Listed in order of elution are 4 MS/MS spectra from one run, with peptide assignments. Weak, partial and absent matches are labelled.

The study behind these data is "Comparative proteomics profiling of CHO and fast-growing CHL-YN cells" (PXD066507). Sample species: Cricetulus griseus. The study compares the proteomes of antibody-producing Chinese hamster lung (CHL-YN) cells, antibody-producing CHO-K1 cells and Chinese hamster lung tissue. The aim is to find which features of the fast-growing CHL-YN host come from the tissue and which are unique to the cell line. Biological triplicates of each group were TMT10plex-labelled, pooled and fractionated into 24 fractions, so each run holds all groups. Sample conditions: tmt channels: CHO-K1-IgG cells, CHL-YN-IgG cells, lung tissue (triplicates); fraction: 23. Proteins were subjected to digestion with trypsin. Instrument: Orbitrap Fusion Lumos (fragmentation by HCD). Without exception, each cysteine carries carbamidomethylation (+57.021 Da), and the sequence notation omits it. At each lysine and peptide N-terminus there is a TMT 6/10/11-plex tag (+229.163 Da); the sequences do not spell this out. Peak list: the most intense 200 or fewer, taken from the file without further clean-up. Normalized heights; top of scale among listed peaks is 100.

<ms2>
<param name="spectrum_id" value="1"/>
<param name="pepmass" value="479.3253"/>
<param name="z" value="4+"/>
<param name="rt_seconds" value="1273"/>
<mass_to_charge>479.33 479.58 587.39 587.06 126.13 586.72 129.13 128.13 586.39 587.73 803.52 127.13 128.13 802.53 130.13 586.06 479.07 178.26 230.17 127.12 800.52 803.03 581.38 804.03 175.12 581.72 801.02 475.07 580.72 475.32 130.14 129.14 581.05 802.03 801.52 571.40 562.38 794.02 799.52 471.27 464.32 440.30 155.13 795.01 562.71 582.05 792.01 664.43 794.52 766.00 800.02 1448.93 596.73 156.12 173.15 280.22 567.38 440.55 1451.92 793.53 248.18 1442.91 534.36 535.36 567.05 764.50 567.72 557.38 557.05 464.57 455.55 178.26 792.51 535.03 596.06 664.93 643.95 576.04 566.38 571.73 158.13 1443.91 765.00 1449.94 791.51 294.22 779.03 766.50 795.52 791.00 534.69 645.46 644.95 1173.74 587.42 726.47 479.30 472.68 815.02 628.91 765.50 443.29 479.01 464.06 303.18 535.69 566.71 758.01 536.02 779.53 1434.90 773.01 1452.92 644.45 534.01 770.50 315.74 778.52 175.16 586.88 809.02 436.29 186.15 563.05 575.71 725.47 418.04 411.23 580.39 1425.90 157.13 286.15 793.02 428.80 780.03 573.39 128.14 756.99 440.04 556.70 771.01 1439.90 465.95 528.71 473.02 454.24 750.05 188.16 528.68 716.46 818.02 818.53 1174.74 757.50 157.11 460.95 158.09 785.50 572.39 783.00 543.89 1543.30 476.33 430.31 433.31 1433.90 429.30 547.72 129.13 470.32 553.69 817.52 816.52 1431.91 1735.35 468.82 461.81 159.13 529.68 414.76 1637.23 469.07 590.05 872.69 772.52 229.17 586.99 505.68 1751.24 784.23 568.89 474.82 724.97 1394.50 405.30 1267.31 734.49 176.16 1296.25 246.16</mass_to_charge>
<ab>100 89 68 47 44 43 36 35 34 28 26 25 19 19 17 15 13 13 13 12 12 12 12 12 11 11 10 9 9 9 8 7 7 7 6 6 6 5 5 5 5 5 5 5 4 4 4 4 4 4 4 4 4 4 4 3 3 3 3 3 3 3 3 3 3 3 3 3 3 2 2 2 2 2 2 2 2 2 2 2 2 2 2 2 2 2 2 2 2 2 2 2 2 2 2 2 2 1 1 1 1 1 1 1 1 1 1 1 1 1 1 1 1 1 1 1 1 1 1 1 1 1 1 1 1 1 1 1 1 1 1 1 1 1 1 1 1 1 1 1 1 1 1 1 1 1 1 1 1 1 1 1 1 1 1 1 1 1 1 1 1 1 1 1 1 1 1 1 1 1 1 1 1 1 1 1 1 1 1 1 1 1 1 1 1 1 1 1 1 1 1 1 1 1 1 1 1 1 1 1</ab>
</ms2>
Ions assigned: y1 at 175.12 | y2 at 246.16 | y3 at 303.18 | y5 at 471.27 | y6++ at 414.76 | y8++ at 628.91 | y9++ at 664.43 | y9+++ at 443.29 | b1 at 587.42 | b1++ at 294.22 | b4++ at 543.89 | b8+++ at 557.05 | y1-H2O at 157.11 | y1-NH3 at 158.09 | y3-NH3 at 286.15 | y5-NH3 at 454.24 | prec-H2O++++ at 474.82 | prec-NH3++++ at 475.07 | prec++++ at 479.33 | cleaved tag at 230.17 | reporter ion at 126.13 | reporter ion at 127.12 | reporter ion at 127.13 | reporter ion at 128.13 | reporter ion at 128.13 | reporter ion at 128.14 | reporter ion at 129.13 | reporter ion at 129.13 | reporter ion at 129.14 | reporter ion at 130.13 | reporter ion at 130.14 | prec-NH3++++ isotope at 475.32 | prec++++ isotope at 479.58 | b8+++ isotope at 557.38 | y9++ isotope at 664.93
Candidate sequences:
1. KAAKKPAGAR [0.80]
2. something else [0.20]
Measured neutral mass: 1913.272 Da

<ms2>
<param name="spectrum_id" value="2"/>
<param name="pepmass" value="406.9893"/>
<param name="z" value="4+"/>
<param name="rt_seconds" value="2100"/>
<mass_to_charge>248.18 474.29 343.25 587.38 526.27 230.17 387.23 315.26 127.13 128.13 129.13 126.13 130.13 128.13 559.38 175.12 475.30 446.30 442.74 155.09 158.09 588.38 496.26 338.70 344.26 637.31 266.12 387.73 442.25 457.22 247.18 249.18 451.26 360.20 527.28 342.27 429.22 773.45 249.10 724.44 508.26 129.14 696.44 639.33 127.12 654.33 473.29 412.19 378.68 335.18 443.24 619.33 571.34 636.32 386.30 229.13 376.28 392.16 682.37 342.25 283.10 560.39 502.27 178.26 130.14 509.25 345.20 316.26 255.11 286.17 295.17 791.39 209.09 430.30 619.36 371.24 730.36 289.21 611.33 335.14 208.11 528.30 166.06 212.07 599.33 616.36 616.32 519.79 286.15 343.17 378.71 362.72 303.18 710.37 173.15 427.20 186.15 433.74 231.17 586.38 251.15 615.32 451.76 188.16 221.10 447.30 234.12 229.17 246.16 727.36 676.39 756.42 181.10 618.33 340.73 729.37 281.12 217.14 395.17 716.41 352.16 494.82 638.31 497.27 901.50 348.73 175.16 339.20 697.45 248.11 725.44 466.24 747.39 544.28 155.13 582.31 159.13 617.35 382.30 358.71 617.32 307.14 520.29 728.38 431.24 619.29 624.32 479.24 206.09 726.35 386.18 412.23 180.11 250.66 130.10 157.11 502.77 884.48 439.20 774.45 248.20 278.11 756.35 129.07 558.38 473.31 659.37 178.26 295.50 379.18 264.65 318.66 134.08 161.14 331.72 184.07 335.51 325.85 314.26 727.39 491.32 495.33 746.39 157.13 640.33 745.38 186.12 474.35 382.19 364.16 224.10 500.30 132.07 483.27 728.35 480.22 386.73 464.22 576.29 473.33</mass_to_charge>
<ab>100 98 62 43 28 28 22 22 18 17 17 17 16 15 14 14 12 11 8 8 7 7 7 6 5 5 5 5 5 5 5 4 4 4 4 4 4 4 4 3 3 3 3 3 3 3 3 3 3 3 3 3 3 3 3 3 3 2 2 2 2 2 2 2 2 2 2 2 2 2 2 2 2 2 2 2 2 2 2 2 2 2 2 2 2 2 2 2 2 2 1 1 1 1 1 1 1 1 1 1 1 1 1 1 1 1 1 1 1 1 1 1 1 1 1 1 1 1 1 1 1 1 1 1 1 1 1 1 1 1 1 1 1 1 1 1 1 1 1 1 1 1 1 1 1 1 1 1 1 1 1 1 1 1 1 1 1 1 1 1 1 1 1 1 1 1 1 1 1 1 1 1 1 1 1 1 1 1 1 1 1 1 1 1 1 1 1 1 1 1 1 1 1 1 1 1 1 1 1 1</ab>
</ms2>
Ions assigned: -
Candidate sequences: no peptide assigned
Measured neutral mass: 1623.928 Da

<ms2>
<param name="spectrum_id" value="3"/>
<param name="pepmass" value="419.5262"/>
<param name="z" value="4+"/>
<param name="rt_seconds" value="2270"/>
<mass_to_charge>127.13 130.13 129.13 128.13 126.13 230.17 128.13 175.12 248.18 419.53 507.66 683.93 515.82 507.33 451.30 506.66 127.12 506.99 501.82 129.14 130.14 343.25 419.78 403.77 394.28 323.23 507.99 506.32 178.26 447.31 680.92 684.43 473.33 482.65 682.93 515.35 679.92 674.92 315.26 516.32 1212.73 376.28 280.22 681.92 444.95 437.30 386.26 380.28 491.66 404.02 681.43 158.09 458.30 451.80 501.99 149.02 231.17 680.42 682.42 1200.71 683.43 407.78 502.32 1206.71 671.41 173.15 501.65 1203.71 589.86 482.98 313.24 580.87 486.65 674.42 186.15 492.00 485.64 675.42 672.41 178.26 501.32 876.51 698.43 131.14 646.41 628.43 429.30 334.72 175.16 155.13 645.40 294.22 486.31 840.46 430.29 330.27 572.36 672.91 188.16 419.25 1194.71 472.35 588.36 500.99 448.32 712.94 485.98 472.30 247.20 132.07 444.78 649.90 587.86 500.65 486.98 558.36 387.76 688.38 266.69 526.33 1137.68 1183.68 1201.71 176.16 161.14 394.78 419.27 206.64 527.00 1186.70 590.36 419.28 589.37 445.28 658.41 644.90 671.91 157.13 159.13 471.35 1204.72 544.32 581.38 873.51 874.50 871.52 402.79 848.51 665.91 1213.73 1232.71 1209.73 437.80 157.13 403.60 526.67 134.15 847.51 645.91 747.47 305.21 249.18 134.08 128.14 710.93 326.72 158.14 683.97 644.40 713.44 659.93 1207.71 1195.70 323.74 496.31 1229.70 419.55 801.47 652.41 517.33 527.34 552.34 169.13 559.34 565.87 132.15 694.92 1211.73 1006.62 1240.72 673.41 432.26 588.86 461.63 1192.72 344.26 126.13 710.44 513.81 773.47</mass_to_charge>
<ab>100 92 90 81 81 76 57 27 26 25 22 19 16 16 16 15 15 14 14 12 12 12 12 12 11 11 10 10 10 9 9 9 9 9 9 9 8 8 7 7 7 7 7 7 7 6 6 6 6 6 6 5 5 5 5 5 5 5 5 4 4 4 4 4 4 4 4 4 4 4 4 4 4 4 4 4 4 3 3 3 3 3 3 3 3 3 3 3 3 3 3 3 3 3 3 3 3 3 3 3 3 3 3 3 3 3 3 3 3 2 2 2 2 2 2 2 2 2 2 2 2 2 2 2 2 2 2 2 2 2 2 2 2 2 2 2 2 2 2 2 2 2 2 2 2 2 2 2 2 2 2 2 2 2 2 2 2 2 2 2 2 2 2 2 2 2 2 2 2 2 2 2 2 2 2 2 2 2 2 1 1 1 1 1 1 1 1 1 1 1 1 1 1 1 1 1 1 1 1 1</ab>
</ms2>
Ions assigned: y1 at 175.12 | y2++ at 266.69 | y3++ at 323.23 | y4++ at 387.76 | y5++ at 444.78 | y7+++ at 444.95 | b1 at 343.25 | b2 at 430.29 | b3++ at 394.28 | b4++ at 451.30 | b5++ at 515.82 | b6++ at 572.36 | y1-NH3 at 158.09 | y2-NH3 at 515.35 | y3-NH3 at 628.43 | y5-NH3 at 871.52 | y7-NH3++ at 658.41 | a1 at 315.26 | prec++++ at 419.53 | internal SKN at 559.34 | internal SKNE at 688.38 | cleaved tag at 230.17 | reporter ion at 126.13 | reporter ion at 126.13 | reporter ion at 127.12 | reporter ion at 127.13 | reporter ion at 128.13 | reporter ion at 128.13 | reporter ion at 128.14 | reporter ion at 129.13 | reporter ion at 129.14 | reporter ion at 130.13 | reporter ion at 130.14 | reporter ion at 131.14 | cleaved tag isotope at 231.17 | y3++ isotope at 323.74 | b1 isotope at 344.26 | b3++ isotope at 394.78 | prec++++ isotope at 419.78 | y7+++ isotope at 445.28 | b4++ isotope at 451.80 | b5++ isotope at 516.32
Candidate sequences:
1. LSKNELKR [0.95]
Modifications: only the fixed ones
Molecular formula: C66[13C]12H138N17[15N]3O19
Matched intensity: 57%
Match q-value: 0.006
Measured neutral mass: 1674.076 Da

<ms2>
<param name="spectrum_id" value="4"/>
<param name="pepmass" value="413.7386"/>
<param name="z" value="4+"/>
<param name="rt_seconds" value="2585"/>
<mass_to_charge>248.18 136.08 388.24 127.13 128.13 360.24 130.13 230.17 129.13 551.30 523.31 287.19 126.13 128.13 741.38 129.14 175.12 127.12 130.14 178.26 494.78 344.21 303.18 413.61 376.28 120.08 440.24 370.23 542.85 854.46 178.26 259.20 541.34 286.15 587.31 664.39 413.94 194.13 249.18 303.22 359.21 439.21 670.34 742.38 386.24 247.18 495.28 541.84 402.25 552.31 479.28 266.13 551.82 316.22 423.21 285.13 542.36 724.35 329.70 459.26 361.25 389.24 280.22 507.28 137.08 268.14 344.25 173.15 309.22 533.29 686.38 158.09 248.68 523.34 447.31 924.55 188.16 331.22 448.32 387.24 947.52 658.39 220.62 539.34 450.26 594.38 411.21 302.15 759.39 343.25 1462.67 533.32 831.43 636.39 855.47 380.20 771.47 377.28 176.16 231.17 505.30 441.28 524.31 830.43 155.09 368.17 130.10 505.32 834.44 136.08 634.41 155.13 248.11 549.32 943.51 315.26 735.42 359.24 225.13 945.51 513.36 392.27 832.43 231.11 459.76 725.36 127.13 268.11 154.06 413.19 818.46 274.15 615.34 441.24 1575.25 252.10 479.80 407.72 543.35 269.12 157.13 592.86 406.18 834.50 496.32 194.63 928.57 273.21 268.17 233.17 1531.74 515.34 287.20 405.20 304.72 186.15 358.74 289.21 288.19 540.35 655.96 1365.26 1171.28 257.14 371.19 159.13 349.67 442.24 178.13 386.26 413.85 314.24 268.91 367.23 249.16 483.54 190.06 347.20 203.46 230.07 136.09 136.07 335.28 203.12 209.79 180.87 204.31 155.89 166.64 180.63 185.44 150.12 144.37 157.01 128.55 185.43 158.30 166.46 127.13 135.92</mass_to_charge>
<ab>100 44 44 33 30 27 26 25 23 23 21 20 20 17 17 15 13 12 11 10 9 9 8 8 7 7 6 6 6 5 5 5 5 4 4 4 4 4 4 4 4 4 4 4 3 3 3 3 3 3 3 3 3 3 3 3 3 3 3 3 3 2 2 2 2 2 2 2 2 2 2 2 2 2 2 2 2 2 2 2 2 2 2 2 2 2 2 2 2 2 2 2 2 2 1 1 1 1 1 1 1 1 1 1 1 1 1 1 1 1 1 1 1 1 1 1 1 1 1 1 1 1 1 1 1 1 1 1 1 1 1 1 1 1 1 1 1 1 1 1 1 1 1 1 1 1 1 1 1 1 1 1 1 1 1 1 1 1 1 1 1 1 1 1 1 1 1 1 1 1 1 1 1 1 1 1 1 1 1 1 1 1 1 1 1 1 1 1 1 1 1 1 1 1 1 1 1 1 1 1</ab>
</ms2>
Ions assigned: -
Candidate sequences: no confident match
Measured neutral mass: 1650.925 Da